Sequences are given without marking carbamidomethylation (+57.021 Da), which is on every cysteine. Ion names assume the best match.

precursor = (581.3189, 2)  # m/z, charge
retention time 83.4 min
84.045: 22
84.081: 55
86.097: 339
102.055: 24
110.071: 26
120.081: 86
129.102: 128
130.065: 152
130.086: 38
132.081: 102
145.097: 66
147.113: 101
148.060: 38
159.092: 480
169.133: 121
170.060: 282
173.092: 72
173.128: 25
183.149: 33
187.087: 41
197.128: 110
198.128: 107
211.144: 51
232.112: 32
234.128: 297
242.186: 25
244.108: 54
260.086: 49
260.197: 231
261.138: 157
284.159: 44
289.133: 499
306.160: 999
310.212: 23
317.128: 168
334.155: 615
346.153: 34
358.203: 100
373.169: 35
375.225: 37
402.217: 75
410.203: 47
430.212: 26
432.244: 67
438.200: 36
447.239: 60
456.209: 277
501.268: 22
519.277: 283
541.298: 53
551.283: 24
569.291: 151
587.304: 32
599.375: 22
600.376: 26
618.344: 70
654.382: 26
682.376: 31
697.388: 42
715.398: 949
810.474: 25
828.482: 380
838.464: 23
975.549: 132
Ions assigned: 84.081 = Imm-K-NH3; 86.097 = Imm-L/I; 120.081 = Imm-F; 129.102 = y1-H2O; 130.086 = y1-NH3; 147.113 = y1; 159.092 = Imm-W; 169.133 = int. PV-CO; 183.149 = int. LP-CO; 197.128 = int. PV; 211.144 = int. LP; 242.186 = y2-H2O; 260.086 = int. SGD; 260.197 = y2; 284.159 = int. PVS; 306.160 = a2; 310.212 = int. LPV; 334.155 = b2; 358.203 = y7++; 373.169 = int. SGDL; 375.225 = y3; 432.244 = y4; 447.239 = b3; 456.209 = int. PVSGD; 501.268 = y5-H2O; 519.277 = y5; 569.291 = int. PVSGDL; 618.344 = y6; 697.388 = y7-H2O; 715.398 = y7; 810.474 = y8-H2O; 828.482 = y8; 975.549 = y9
Best hit: WFLPVSGDLK
Probability: 0.99
Mods: none | Formula: C57H84N12O14 | Calculated monoisotopic mass: 1160.6230 Da | Error: +0.2 ppm | Cleavages seen: 9 of 9 | Protein's organism: Myxococcus xanthus | Residues whose order the peaks leave open: none

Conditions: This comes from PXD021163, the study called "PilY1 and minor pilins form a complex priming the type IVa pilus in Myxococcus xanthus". The sample was obtained from Myxococcus xanthus DK 1622. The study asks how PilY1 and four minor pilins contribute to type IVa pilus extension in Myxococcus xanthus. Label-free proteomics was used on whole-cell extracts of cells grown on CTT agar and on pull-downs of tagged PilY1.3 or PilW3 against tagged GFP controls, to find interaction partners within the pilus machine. Sample details: strain: DK1622 derivative. Protease used: trypsin. For these measurements the instrument was Q Exactive.